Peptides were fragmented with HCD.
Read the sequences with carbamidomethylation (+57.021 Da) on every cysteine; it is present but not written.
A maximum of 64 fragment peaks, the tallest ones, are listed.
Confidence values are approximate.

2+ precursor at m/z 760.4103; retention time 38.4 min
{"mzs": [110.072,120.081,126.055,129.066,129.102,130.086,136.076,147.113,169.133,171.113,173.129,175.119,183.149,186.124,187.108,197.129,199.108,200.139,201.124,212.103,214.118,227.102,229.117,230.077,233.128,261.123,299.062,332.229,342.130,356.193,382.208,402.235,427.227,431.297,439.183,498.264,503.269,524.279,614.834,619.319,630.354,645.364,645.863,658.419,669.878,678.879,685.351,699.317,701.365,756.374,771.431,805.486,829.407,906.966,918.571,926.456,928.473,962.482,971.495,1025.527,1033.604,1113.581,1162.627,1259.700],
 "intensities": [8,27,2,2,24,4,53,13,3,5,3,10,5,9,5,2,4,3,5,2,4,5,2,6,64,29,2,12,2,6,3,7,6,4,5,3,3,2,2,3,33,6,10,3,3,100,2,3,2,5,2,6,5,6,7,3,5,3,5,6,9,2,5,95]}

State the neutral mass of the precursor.
Multiplying (m/z − 1.00728) by 2 gives a neutral mass of 1518.806 Da.

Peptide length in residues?
Its length is 13 residues.

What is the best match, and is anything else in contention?
YPPEDIFNLVGKK
Estimated confidence: 0.99

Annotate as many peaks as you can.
[(120.081, "F immonium"), (129.102, "y1-H2O"), (130.086, "y1-NH3"), (136.076, "Y immonium"), (147.113, "y1"), (186.124, "internal GK"), (199.108, "internal PE-CO"), (201.124, "internal DI-CO"), (227.102, "internal PE"), (229.117, "internal DI"), (233.128, "a2"), (261.123, "b2"), (332.229, "y3"), (342.130, "internal PED"), (431.297, "y4"), (439.183, "internal PPED"), (630.354, "y11²⁺"), (658.419, "y6"), (669.878, "y12-H2O²⁺"), (678.879, "y12²⁺"), (805.486, "y7"), (918.571, "y8"), (1033.604, "y9"), (1259.700, "y11")]

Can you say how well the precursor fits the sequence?
Compared with the calculated m/z (760.4114), the error amounts to -1.4 ppm.

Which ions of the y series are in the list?
y1, y3, y4, y6, y7, y8, y9, y11 and y12.

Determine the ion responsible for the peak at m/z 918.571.
The annotation at m/z 918.571 is y8, which stands for the last 8 residues (IFNLVGKK), charge 1+.